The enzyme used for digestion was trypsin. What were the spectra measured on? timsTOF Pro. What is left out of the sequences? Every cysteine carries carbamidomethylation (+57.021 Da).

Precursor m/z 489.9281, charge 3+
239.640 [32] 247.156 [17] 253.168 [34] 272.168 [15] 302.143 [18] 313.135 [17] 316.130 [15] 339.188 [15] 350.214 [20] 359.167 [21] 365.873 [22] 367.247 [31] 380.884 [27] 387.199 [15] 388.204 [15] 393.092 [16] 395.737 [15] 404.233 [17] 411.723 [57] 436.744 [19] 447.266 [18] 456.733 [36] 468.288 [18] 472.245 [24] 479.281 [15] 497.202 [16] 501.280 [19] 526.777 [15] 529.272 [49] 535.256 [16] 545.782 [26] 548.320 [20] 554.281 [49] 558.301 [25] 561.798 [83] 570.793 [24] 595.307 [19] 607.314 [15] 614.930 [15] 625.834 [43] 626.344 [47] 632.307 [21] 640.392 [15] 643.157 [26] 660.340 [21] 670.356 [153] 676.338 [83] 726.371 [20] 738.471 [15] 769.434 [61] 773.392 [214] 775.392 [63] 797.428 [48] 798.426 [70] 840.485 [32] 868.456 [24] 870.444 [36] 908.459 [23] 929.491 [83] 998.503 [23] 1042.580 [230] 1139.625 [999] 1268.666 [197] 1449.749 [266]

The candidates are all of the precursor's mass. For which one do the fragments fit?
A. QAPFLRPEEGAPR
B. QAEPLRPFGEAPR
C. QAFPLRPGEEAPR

Answer: B

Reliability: 99%
What each peak is: y2 (272.17), b6-H2O(2+) (339.19), y7(2+) (387.20), b7-NH3(2+) (388.20), y8-NH3(2+) (456.73), y4 (472.25), y5 (529.27), b10-H2O(2+) (554.28), y10-NH3(2+) (561.80), y11-H2O(2+) (625.83), y12(2+) (670.36), y6 (676.34), y7 (773.39), y8 (929.49), y9 (1042.58), y10 (1139.63), y11 (1268.67)